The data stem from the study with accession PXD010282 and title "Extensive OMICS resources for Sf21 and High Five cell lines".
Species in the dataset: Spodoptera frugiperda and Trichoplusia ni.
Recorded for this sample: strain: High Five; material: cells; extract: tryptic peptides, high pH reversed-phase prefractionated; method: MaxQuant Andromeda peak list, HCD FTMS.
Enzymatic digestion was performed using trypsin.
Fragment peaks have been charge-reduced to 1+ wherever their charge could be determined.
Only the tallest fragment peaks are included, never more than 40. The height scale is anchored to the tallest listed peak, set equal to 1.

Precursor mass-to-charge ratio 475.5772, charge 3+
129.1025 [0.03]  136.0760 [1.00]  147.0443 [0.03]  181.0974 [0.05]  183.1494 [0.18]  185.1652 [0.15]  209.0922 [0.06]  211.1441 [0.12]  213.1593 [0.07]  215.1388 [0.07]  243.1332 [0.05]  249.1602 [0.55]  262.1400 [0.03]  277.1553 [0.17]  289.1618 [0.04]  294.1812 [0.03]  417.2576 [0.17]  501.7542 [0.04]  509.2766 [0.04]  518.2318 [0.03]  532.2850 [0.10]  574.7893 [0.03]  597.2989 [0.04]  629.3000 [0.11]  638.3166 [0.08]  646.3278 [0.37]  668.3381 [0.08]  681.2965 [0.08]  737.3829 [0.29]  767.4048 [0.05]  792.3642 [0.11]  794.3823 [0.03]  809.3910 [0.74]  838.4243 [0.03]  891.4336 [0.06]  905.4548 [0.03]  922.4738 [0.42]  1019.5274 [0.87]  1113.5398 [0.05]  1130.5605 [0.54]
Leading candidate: YLEPLYNDNRK
Assignment confidence: confident
Modifications: none
Elemental formula: C64H97N17O20
Calculated mass: 1423.7096 Da
Share of listed intensity explained: 81%
Bonds covered: 7 of 10
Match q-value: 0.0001
Residues the ladder does not order: Y1-L2, N9-K11
Fragment assignments:
129.1025 [0.03] [y1-H2O]  136.0760 [1.00] [Y immonium]  147.0443 [0.03] [n/a]  181.0974 [0.05] [n/a]  183.1494 [0.18] [int(PL-CO)]  185.1652 [0.15] [n/a]  209.0922 [0.06] [n/a]  211.1441 [0.12] [int(PL)]  213.1593 [0.07] [n/a]  215.1388 [0.07] [int(LE-CO)]  243.1332 [0.05] [int(LE)]  249.1602 [0.55] [a2]  262.1400 [0.03] [n/a]  277.1553 [0.17] [b2]  289.1618 [0.04] [n/a]  294.1812 [0.03] [n/a]  417.2576 [0.17] [y3]  501.7542 [0.04] [y8-NH3^2+]  509.2766 [0.04] [n/a]  518.2318 [0.03] [n/a]  532.2850 [0.10] [y4]  574.7893 [0.03] [y9^2+]  597.2989 [0.04] [n/a]  629.3000 [0.11] [y5-NH3]  638.3166 [0.08] [n/a]  646.3278 [0.37] [y5]  668.3381 [0.08] [n/a]  681.2965 [0.08] [n/a]  737.3829 [0.29] [n/a]  767.4048 [0.05] [n/a]  792.3642 [0.11] [y6-NH3]  794.3823 [0.03] [n/a]  809.3910 [0.74] [y6]  838.4243 [0.03] [n/a]  891.4336 [0.06] [n/a]  905.4548 [0.03] [y7-NH3]  922.4738 [0.42] [y7]  1019.5274 [0.87] [y8]  1113.5398 [0.05] [n/a]  1130.5605 [0.54] [y9-H2O]